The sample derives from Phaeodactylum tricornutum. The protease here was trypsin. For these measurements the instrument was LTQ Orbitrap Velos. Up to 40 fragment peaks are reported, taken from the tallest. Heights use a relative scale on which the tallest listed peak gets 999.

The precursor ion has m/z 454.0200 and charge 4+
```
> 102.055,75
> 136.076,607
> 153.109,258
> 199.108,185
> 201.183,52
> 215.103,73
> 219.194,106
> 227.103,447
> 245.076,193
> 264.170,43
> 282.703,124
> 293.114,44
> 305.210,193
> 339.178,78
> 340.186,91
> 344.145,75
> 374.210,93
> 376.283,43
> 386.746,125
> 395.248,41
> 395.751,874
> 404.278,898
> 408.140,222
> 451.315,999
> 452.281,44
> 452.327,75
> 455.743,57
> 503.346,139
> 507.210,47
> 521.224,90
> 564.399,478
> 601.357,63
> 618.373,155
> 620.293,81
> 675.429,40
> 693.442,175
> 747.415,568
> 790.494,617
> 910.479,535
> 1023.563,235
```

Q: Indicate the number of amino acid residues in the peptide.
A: A total of 10 residues.

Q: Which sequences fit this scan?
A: (itraq8)-VVDEYLPEIK(itraq8)
Certainty: 99%

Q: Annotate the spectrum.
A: 451.315 y1 +K(itraq8), 564.399 y2 +I, 282.703 y2 2+, 693.442 y3 +E, 790.494 y4 +P, 395.751 y4 2+, 404.278 b1 +(itraq8)-V, 503.346 b2 +V, 618.373 b3 +D, 747.415 b4 +E, 910.479 b5 +Y, 1023.563 b6 +L, 675.429 y3-H2O, 386.746 y4-H2O 2+, 376.283 a1, 199.108 PE-CO internal, 215.103 VD internal, 227.103 PE internal, 245.076 DE internal, 293.114 EY internal, 340.186 LPE internal, 344.145 VDE internal, 408.140 DEY internal, 521.224 DEYL internal, 102.055 immonium E, 136.076 immonium Y, 305.210 cleaved tag

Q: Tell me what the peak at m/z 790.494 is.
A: At m/z 790.494: y4, corresponding to the last 4 residues (PEIK), charge 1+.

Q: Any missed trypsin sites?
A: No site was missed.

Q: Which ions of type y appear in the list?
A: y1, y2, y3 and y4.

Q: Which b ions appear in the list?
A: b1, b2, b3, b4, b5 and b6.